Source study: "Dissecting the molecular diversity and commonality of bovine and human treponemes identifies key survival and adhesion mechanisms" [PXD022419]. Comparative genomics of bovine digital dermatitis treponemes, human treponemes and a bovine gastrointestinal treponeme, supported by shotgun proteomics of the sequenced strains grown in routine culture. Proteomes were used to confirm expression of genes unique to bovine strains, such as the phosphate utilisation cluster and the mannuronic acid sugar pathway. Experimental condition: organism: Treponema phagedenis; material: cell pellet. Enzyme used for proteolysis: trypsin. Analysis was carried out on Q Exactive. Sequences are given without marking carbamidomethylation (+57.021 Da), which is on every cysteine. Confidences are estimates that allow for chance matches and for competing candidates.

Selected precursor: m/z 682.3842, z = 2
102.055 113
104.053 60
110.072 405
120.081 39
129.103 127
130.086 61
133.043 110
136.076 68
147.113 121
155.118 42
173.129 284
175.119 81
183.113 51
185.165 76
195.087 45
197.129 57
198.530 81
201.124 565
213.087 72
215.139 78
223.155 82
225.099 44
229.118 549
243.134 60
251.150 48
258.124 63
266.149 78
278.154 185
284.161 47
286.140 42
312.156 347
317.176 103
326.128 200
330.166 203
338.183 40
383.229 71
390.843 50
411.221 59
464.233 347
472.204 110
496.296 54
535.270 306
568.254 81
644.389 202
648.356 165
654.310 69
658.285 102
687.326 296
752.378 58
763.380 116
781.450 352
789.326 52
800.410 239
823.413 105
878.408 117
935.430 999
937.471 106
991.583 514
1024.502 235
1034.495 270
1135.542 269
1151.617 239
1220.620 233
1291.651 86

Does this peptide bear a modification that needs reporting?
No modifications to list.

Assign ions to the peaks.
175.119 y1 +R, 644.389 y5, 781.450 y6 +H, 991.583 y8 +PL, 496.296 y8++, 1151.617 y9 +C, 185.165 a2, 110.072 imm H, 133.043 imm C(cam)

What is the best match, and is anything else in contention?
IVCPLHGLIWR
Probability correct: 90%
Likely interfering peptide: VETVGDDIAWMK/2 at m/z 682.33, with 147.113 y1, 229.118 b2, 278.154 y2, 330.166 b3, 464.233 y3, 535.270 y4, 648.356 y5, 763.380 y6, 878.408 y7, 935.430 y8, 1034.495 y9, 1135.542 y10